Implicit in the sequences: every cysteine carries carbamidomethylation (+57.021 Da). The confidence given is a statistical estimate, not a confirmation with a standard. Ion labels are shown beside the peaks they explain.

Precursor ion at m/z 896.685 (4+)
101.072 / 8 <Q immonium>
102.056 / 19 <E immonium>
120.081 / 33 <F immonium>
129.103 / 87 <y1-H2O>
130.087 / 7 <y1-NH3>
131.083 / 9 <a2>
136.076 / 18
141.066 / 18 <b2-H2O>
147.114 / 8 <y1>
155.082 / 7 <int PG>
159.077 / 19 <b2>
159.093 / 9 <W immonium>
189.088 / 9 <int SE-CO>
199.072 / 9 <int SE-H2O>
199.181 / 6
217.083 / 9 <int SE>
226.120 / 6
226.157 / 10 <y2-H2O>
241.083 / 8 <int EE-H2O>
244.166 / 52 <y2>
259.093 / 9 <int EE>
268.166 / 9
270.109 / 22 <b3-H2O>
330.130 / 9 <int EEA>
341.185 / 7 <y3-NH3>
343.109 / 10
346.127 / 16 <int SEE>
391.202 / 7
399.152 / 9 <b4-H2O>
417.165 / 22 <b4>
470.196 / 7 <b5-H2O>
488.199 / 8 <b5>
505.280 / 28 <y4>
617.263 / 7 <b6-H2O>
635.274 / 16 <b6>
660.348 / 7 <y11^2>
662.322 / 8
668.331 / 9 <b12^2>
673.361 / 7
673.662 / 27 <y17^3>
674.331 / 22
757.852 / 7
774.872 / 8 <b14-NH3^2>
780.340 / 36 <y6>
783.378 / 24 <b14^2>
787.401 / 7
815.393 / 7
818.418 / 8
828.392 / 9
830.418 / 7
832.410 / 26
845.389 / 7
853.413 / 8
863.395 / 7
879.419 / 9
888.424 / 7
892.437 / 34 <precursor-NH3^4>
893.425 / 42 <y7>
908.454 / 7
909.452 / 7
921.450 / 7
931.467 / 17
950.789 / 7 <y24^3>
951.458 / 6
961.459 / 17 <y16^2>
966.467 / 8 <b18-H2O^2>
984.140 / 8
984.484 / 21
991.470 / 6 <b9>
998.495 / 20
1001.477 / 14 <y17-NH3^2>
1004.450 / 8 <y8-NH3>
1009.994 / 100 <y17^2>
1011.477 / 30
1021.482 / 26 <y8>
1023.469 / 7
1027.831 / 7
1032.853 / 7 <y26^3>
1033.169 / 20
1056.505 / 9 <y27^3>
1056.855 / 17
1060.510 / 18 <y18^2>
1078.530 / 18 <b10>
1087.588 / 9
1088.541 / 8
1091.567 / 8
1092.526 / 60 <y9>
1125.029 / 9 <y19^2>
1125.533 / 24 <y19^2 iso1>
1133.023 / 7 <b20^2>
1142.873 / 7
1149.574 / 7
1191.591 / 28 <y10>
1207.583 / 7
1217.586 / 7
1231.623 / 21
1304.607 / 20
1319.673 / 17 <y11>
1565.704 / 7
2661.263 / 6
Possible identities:
* ASEEAFVKESKEETPGTEWEKVAQLCDFNPK | very high
Formula: C157H239N39O55S
Cleavages seen: 20 of 30
Species: Homo sapiens
Order not shown by the fragments: A1-S2, K8-E9, K11-E12, G16-E20, C26-D27, F28-N29

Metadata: organism=Homo sapiens. Sample conditions: material: cell line; strain: OVCA433. The method of fragmentation was HCD.